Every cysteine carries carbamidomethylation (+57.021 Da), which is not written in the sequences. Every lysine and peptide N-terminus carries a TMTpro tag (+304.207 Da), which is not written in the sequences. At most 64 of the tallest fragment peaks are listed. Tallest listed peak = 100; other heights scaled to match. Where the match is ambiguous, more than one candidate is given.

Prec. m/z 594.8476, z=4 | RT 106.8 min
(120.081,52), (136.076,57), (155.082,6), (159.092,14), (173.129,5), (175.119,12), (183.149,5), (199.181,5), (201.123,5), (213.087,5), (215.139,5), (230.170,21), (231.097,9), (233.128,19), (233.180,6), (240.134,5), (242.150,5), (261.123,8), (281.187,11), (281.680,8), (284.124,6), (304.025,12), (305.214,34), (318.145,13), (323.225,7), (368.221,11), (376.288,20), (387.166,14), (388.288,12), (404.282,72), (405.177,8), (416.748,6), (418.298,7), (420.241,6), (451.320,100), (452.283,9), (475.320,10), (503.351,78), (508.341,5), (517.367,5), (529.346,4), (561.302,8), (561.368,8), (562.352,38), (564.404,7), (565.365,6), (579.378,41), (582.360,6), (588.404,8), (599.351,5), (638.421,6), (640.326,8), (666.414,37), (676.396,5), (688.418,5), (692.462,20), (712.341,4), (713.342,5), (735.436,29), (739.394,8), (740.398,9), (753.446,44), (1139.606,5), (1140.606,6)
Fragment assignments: [(451.32, "y1"), (579.38, "y2"), (692.46, "y3"), (404.28, "b1"), (503.35, "b2"), (666.41, "b3"), (753.45, "b4"), (561.37, "y2-H2O"), (562.35, "y2-NH3"), (281.68, "y2-NH3²⁺"), (735.44, "b4-H2O"), (1139.61, "b8-H2O"), (376.29, "a1"), (638.42, "a3"), (173.13, "internal-SL-CO"), (201.12, "internal-SL"), (213.09, "internal-TE-H2O"), (231.10, "internal-TE"), (233.13, "internal-PY-CO"), (242.15, "internal-LQ"), (261.12, "internal-PY"), (318.15, "internal-PYG"), (405.18, "internal-SPYG"), (136.08, "immonium Y"), (305.21, "cleaved tag"), (1140.61, "b8-H2O iso1")]
Peptide: VVYSPYGSLATEILQK
Conf.: 0.90
Calculated mass: 2375.3597 Da; Mass error: +0.7 ppm; Explained intensity: 67%; Bond coverage: 7 of 15; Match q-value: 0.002; Protein: UDP-glucuronosyltransferase 1A1 (Ugt1a1, Q64550); Location: 227-242; Observed mass: 2375.361 Da

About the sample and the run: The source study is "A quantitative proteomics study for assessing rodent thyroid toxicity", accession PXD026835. The biological source of the sample is Rattus norvegicus. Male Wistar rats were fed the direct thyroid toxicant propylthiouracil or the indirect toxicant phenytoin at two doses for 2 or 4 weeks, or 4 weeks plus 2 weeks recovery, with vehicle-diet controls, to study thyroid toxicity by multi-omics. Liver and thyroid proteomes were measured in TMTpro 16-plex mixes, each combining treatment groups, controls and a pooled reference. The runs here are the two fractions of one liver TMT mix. The proteins were cleaved with trypsin. Fragmentation: HCD; instrument: Q Exactive HF.